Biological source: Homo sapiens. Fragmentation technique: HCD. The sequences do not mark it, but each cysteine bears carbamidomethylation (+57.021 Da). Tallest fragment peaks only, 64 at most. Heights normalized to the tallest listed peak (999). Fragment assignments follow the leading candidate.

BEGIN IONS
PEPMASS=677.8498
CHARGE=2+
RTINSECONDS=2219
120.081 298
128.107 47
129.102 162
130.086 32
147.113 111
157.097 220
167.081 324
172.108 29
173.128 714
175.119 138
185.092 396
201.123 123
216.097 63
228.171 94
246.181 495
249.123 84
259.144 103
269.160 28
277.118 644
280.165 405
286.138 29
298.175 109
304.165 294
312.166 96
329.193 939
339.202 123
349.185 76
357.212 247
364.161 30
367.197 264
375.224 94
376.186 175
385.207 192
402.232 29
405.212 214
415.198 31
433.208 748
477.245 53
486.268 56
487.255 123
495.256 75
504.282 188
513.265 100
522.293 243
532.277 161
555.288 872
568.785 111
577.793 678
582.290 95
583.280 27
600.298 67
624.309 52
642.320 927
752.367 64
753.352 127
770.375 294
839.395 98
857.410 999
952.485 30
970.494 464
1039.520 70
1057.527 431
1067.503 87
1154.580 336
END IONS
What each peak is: 157.097 = PS-CO internal, 167.081 = PS-H2O internal, 173.128 = a2, 175.119 = y1, 185.092 = PS internal, 201.123 = b2, 216.097 = SQ internal, 280.165 = b3-H2O, 298.175 = b3, 312.166 = y3-NH3, 329.193 = y3, 357.212 = a4, 367.197 = b4-H2O, 385.207 = b4, 513.265 = PSLSQ internal, 555.288 = y5, 568.785 = y11-H2O^2+, 577.793 = y11^2+, 600.298 = PSLSQS internal, 624.309 = y6-H2O, 642.320 = y6, 752.367 = y7-H2O, 753.352 = y7-NH3, 770.375 = y7, 839.395 = y8-H2O, 857.410 = y8, 952.485 = y9-H2O, 970.494 = y9, 1039.520 = y10-H2O, 1057.527 = y10, 1154.580 = y11
Likeliest peptide: SIPSLSQSPEPGR
Match confidence: secure
Runners-up: none
Mods: none
Formula: C57H95N17O21
Theoretical neutral mass: 1353.6888 Da
Precursor mass error: -2.8 ppm
Intensity explained: 66%
Backbone bonds with an ion: 9 of 12
Stretches of unproven order: S1-I2, P9-E10, P11-G12